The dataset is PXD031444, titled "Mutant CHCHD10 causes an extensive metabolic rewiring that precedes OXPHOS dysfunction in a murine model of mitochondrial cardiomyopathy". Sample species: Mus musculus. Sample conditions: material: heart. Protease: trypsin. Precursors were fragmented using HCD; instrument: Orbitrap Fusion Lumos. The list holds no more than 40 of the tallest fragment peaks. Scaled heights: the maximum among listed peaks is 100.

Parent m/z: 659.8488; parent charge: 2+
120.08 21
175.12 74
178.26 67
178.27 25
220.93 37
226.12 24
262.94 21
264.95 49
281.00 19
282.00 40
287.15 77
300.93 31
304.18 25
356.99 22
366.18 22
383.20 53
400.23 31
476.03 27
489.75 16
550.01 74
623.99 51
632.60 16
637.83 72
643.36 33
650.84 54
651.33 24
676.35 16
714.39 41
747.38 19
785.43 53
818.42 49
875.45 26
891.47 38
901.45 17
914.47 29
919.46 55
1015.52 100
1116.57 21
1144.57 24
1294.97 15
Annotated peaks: imm(F) (120.08), y1 (175.12), PQ internal (226.12), b2-NH3 (287.15), b2 (304.18), y3-NH3 (383.20), y3 (400.23), y6 (643.36), prec-H2O^2+ (650.84), prec-NH3^2+ (651.33), y7 (714.39), b7 (747.38), y8 (785.43), b8 (818.42), a9 (891.47), b9-H2O (901.45), y9 (914.47), b9 (919.46), y10 (1015.52), a11 (1116.57), b11 (1144.57)
Putative IDs:
  FRTEAAAATPQR: 0.99
Mods: none
Chemical formula: C56H91N19O18
Error: +3.1 ppm
Matched intensity: 57%
Protein match: BAG family molecular chaperone regulator 3 (Bag3, Q9JLV1)
Protein positions: 124-135
Protein's organism: Mus musculus
Neutral mass: 1317.683 Da
Residues the ladder does not order: F1-R2, P10-Q11